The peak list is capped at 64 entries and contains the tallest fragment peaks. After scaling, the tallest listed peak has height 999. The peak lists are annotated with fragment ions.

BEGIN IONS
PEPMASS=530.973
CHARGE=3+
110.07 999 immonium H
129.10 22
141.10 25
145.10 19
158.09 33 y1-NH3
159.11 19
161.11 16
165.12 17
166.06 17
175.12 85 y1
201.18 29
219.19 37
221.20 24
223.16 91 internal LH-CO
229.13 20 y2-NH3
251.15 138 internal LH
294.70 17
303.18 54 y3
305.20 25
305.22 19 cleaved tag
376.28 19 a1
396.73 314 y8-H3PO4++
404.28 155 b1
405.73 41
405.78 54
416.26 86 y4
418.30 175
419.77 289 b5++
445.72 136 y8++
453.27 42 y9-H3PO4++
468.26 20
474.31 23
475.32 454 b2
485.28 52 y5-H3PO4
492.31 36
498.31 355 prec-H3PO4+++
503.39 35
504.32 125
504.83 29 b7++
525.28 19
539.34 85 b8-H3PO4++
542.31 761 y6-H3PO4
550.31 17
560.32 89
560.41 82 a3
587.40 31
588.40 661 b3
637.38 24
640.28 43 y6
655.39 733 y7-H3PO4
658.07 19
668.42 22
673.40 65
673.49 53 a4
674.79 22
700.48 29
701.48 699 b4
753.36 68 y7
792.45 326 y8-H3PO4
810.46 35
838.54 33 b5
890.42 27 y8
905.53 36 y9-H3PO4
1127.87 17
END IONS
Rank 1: (+304.21)-VALLHLGS(+79.97)LGAR (0.99)
Share of listed intensity explained: 86%
Observed mass: 1589.897 Da

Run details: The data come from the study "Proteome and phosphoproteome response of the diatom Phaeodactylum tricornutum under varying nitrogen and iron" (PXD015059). Species sampled: Phaeodactylum tricornutum. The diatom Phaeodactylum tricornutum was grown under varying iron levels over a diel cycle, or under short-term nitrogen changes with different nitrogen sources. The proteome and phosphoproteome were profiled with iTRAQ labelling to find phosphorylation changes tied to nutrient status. The sample: material: cells; fraction: fraction 1. Measurements were performed with LTQ Orbitrap Velos as the instrument.